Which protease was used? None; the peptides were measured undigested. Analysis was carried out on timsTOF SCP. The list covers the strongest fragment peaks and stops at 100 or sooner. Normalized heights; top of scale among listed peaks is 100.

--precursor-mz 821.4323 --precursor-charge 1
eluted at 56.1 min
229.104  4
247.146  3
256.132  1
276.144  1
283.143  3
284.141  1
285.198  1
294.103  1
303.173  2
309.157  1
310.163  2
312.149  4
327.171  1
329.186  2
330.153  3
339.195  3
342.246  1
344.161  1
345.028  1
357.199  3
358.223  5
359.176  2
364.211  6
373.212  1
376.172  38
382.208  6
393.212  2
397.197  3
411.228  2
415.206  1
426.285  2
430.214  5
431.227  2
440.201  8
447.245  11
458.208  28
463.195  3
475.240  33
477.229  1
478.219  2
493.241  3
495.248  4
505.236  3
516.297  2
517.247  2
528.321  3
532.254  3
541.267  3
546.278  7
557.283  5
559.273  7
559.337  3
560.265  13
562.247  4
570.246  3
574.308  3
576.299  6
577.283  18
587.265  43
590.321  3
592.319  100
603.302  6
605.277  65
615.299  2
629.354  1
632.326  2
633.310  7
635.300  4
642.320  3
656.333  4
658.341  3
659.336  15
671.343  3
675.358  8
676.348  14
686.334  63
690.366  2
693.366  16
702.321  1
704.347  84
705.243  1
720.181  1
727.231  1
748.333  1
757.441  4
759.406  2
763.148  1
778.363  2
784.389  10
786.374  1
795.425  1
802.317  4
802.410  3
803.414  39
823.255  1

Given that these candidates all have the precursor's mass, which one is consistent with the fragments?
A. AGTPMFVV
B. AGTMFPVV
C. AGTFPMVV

Candidate A, AGTPMFVV. The b and y ions that match come to 6 for A, 4 for B and 4 for C.

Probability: 0.99
Assignments: y5 at 592.319; y6 at 693.366; b4 at 327.171; b5 at 458.208; b6 at 605.277; b7 at 704.347; y6-H2O at 675.358; b4-H2O at 309.157; b5-H2O at 440.201; b6-H2O at 587.265; b7-H2O at 686.334; a5 at 430.214; a6 at 577.283; a7 at 676.348; p-H2O at 803.414; int PM at 229.104; int FV at 247.146; int GTP at 256.132; int TPM at 330.153; int PMF at 376.172; int PMFV at 475.240